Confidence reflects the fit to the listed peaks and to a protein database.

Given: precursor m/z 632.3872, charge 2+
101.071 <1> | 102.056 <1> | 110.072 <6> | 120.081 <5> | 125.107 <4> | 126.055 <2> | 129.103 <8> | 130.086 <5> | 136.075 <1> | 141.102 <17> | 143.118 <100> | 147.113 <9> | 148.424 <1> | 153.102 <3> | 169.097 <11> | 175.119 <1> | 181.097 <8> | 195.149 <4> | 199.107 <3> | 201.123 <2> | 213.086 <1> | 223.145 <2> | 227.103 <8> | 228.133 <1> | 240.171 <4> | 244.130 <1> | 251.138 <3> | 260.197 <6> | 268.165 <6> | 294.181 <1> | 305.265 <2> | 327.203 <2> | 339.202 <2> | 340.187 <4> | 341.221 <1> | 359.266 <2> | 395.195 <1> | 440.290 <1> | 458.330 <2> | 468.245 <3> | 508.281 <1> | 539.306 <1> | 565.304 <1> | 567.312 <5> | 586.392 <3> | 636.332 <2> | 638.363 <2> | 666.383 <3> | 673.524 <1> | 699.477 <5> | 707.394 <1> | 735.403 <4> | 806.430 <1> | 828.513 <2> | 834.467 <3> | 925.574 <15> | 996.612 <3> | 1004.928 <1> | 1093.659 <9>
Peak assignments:
147.113  y1
260.197  y2
359.266  y3
458.330  y4
586.392  y6
699.477  y7
828.513  y8
925.574  y9
996.612  y10
1093.659  y11
268.165  b2
339.202  b3
565.304  b5
735.403  b7
806.430  b8
129.103  y1-H2O
130.086  y1-NH3
143.118  a1
240.171  a2
141.102  internal PA-CO
169.097  internal PA
199.107  internal PE-CO
227.103  internal PE
228.133  internal GAV
327.203  internal GAVV
340.187  internal PEL
341.221  internal LGAV
395.195  internal PAPE
468.245  internal PELGA
567.312  internal PELGAV
102.056  Imm-E
Putative IDs:
- [Carbamidomethyl]-IPAPELGAVVIK [high, 90%]
Formula: C59H102N14O16 | Monoisotopic mass: 1262.7598 Da | Mass error: +0.0 ppm | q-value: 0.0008 | From protein: Acetyl-CoA acetyltransferase (phaA, P14611) | Location: 24-35 | Species: Cupriavidus necator | Observed mass: 1262.760 Da

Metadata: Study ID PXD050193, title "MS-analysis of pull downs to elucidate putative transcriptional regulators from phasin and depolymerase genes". The specimen is from Cupriavidus necator H16. Sample conditions: strain: Re2058/pCB113 (derived from H16); material: promoter pull-down eluate from crude protein extract; medium: mineral salts medium with canola oil and urea; treatment: promoter DNA pull-down. The proteins underwent trypsin digestion. MS instrument: Q Exactive HF. Note that fragments of known charge are reported as if singly charged.